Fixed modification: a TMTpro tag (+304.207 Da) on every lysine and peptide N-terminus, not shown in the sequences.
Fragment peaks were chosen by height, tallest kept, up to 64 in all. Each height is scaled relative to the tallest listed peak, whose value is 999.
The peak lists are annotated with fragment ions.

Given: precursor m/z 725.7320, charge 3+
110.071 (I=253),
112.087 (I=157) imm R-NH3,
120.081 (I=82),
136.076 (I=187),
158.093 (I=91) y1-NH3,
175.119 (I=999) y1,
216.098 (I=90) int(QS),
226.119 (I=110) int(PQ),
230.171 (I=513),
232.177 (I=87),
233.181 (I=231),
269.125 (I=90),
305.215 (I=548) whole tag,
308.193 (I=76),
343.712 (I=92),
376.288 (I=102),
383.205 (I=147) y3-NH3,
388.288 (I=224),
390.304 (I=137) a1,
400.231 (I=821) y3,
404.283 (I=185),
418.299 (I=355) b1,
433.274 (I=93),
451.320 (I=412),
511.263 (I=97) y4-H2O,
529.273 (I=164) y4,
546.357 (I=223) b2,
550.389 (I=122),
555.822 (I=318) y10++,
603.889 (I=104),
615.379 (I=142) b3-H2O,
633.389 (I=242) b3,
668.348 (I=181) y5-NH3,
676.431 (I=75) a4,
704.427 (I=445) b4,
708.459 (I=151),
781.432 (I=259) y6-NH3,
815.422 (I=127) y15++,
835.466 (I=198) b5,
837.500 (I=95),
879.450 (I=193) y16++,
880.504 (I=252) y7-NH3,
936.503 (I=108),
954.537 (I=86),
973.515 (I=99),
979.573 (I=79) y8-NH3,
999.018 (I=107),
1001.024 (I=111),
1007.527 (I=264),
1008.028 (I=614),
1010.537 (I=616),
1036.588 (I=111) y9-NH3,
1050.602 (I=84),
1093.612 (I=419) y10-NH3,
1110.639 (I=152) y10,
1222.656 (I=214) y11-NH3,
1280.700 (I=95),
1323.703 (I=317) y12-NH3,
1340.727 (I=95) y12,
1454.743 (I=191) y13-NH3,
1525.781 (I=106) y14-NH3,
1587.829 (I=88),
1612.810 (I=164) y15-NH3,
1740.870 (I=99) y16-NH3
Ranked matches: {"LQSAMTEGGVVLREPQR": "99%"}
Modifications: only the fixed ones | Molecular formula: C86[13C]7H160N26[15N]2O29S | Theoretical neutral mass: 2174.1802 Da | Error: -2.8 ppm | Bond coverage: 9 of 16 | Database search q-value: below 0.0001 | Protein match: Large ribosomal subunit protein uL18m (MRPL18, Q9H0U6) | Location: 161-177 | Taxon: Homo sapiens | Precursor neutral mass: 2174.174 Da | Order not shown by the fragments: T6-E7, G8-R13, P15-Q16

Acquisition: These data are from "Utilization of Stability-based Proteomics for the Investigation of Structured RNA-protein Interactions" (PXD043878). Sample: Homo sapiens. Sample conditions: strain: LNCaP; material: nuclear lysate. Digested with trypsin. How were the spectra acquired? On Orbitrap Exploris 480, using HCD.